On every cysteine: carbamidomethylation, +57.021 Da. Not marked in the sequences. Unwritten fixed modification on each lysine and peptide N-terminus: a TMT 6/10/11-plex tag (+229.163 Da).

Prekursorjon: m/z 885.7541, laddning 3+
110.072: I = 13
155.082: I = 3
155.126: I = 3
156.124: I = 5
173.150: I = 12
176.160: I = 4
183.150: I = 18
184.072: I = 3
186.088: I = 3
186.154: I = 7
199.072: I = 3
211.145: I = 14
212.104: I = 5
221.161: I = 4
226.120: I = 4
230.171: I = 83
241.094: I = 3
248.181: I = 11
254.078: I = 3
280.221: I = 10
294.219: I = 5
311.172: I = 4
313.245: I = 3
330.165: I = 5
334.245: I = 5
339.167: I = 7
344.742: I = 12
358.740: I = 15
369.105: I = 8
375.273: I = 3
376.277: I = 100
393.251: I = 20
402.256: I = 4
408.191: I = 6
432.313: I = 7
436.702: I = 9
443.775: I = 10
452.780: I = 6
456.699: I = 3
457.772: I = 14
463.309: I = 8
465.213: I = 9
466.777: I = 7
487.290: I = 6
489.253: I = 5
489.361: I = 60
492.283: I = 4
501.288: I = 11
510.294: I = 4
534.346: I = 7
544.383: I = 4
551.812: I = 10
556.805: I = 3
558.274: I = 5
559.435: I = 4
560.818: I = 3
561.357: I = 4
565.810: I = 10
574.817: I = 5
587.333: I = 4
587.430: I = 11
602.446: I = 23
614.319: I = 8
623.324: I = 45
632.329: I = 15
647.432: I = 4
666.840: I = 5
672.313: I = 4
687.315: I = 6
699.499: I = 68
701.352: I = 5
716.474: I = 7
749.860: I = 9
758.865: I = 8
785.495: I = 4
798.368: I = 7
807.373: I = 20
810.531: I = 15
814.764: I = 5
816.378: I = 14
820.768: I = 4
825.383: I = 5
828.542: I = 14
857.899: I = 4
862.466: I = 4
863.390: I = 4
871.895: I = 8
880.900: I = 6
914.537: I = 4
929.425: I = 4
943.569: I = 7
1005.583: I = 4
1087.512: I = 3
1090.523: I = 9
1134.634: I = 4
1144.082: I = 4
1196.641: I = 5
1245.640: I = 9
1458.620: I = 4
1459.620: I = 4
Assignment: KES(ph)ESEDSS(ph)DDEPLIK
Certainty: 0.75
Other candidates: KESES(ph)EDSS(ph)DDEPLIK - 0.10; KES(ph)ESEDS(ph)SDDEPLIK - 0.10
Organism: Mus musculus; Measured neutral mass: 2654.240 Da
Labelled peaks (best match): y1 (376.277), y2 (489.361), y3 (602.446), y4 (699.499), y5 (828.542), y6 (943.569), b1 (587.430), b1 2+ (294.219), b2 (716.474), b2 2+ (358.740), b7 2+ (672.313), y5-H2O (810.531), b3-H3PO4 (785.495), b3-H3PO4 2+ (393.251), b4-H3PO4 (914.537), b4-H3PO4 2+ (457.772), b5-H3PO4 2+ (501.288), b6-H3PO4 2+ (565.810), b7-H3PO4 (1245.640), b7-H3PO4 2+ (623.324), b8-H3PO4 2+ (666.840), a1 (559.435), internal PL-CO (183.150), internal PL (211.145), intact tag (230.171)

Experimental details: Sample: Mus musculus. Experimental condition: strain: C57BL/6J; material: pancreatic islets.